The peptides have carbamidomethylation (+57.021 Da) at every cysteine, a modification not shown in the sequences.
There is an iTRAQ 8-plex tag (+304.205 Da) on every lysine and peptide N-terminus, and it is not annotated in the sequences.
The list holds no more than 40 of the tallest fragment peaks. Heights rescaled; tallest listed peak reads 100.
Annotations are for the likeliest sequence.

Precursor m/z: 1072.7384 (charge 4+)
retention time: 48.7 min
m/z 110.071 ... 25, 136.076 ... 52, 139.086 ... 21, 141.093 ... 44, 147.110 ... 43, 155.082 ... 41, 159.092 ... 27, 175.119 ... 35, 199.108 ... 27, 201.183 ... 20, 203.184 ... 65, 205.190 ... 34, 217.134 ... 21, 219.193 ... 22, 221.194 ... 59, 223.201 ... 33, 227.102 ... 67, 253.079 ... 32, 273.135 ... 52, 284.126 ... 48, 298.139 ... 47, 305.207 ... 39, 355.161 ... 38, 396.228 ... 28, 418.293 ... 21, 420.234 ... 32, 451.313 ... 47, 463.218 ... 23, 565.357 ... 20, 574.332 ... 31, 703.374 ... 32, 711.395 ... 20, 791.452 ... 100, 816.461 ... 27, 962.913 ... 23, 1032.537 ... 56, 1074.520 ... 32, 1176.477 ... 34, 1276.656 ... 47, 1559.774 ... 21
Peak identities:
451.313 y1 +K
420.234 b1 +N(deam)
962.913 b14++
110.071 imm H
136.076 imm Y
159.092 imm W
Potential peptides: {"N(deam)WGHHWNENGASDNPCSDIYAGPEAFSEIEM(ox)K": "speculative", "NWGHHWNEN(deam)GASDNPCSDIYAGPEAFSEIEM(ox)K": "speculative"}
The site of the modification is ambiguous.

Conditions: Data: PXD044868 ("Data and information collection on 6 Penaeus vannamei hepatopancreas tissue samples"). This sample is of Penaeus vannamei origin. Sample conditions: material: hepatopancreas; treatment: white spot syndrome virus infection; time: 12 h post infection. Cleavage enzyme: trypsin. Data acquired on Q Exactive HF.